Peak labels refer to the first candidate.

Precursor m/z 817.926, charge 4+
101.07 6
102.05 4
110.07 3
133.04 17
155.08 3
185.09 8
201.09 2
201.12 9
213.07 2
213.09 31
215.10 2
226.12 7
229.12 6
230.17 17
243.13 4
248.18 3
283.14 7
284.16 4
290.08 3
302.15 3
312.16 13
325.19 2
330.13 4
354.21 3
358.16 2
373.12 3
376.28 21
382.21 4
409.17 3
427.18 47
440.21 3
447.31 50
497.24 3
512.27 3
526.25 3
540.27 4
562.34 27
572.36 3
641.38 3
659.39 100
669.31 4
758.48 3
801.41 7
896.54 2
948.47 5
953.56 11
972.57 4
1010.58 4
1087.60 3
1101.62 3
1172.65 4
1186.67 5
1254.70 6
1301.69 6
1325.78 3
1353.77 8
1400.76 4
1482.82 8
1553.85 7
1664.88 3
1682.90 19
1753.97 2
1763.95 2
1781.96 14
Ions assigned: y1 +K[+229.1629] 376.28, y2 +A 447.31, y3 +D 562.34, y4 +P 659.39, y6 +EC[+57.0215] 948.47, b2 +GP 155.08, b3 +Q 283.14, b4 +V 382.21, b5 +D 497.24, b7 +VK[+229.1629] 953.56, b8 +G 1010.58, b10 +PF 1254.70, b11 +V 1353.77, b12 +E 1482.82, b13 +A 1553.85, b14 +E 1682.90, b15 +V 1781.96, y4-18 641.38, y5-18 801.41, b14-18 1664.88, b15-18 1763.95, a4 354.21, a11 1325.78, a15 1753.97, int. PD-28 185.09, int. EA 201.09, int. VE-28 201.12, int. PD 213.09, int. VD 215.10, int. PQ 226.12, int. VE 229.12, int. LE 243.13, int. EC[+57.0215] 290.08, int. GPF 302.15, int. VPD 312.16, int. PQV 325.19, int. EAE 330.13, int. DLE 358.16, int. C[+57.0215]PD 373.12, int. PDVD 427.18, int. PQVD 440.21, int. PDVDL 540.27, int. DVK[+229.1629] 572.36, int. PDVDLE 669.31, int. PQVDVK[+229.1629] 896.54, Q immonium 101.07, E immonium 102.05, C(cam) immonium 133.04, cleaved tag 230.17
Proposed sequence: GPQVDVK[+229.1629]GPFVEAEVPDVDLEC[+57.0215]PDAK[+229.1629]
Conf.: secure, 99%
Formula: C139[13C]8H232N32[15N]2O47S; Intensity explained: 91%; From protein: Neuroblast differentiation-associated protein AHNAK (AHNAK, Q09666); Residues: 1812-1837; Taxon: Homo sapiens; Residues the ladder does not order: G1-P2, V6-K7, P9-F10, P16-L20, E21-C22

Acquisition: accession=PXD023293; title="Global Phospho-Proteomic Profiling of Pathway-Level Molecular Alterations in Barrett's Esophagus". Origin (species): Homo sapiens. Experimental condition: material: esophageal biopsy; multiplexed: Barrett's esophagus, paired adjacent normal and non-Barrett's control biopsies. enzyme=trypsin. The measurements were made on Q Exactive HF-X. Where isotope peaks gave a fragment's charge, it was converted to its singly charged m/z.